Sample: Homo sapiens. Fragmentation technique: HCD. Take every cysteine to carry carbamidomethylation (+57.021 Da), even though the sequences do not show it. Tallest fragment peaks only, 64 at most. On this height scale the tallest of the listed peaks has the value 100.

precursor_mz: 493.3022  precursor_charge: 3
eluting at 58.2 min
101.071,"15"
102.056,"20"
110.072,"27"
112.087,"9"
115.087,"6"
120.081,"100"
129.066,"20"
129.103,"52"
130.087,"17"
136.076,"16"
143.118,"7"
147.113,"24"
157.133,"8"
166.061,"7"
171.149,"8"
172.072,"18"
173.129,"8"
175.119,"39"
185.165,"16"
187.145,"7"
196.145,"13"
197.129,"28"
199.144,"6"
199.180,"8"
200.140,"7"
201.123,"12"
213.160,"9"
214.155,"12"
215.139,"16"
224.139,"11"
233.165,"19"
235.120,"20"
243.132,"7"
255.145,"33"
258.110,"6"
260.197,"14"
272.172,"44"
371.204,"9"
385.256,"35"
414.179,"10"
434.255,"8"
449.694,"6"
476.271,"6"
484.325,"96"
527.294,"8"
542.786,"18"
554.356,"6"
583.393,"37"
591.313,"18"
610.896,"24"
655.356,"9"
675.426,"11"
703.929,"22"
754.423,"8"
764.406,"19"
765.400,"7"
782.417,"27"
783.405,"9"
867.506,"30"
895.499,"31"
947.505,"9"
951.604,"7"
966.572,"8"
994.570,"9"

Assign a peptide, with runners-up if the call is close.
  AGELRPASLVVLPR (confidence 99%)

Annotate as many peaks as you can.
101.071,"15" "a2"
102.056,"20" "immonium E"
110.072,"27" "?"
112.087,"9" "immonium R-NH3"
115.087,"6" "?"
120.081,"100" "?"
129.066,"20" "b2"
129.103,"52" "?"
130.087,"17" "?"
136.076,"16" "?"
143.118,"7" "?"
147.113,"24" "?"
157.133,"8" "?"
166.061,"7" "?"
171.149,"8" "int. VV-CO"
172.072,"18" "?"
173.129,"8" "int. SL-CO"
175.119,"39" "y1"
185.165,"16" "int. LV-CO"
187.145,"7" "?"
196.145,"13" "?"
197.129,"28" "?"
199.144,"6" "int. VV"
199.180,"8" "?"
200.140,"7" "?"
201.123,"12" "int. SL"
213.160,"9" "int. LV"
214.155,"12" "?"
215.139,"16" "int. EL-CO"
224.139,"11" "?"
233.165,"19" "?"
235.120,"20" "?"
243.132,"7" "int. EL"
255.145,"33" "y2-NH3"
258.110,"6" "b3"
260.197,"14" "?"
272.172,"44" "y2"
371.204,"9" "?"
385.256,"35" "y3"
414.179,"10" "?"
434.255,"8" "?"
449.694,"6" "?"
476.271,"6" "?"
484.325,"96" "y4"
527.294,"8" "b5"
542.786,"18" "?"
554.356,"6" "y10²⁺"
583.393,"37" "y5"
591.313,"18" "?"
610.896,"24" "y11²⁺"
655.356,"9" "?"
675.426,"11" "?"
703.929,"22" "y13²⁺"
754.423,"8" "a8"
764.406,"19" "b8-H2O"
765.400,"7" "?"
782.417,"27" "b8"
783.405,"9" "?"
867.506,"30" "a9"
895.499,"31" "b9"
947.505,"9" "?"
951.604,"7" "y9"
966.572,"8" "a10"
994.570,"9" "b10"

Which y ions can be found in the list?
y1, y2, y3, y4, y5, y9, y10, y11 and y13.

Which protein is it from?
D-glutamate cyclase, mitochondrial (DGLUCY, Q7Z3D6), residues 33 to 46.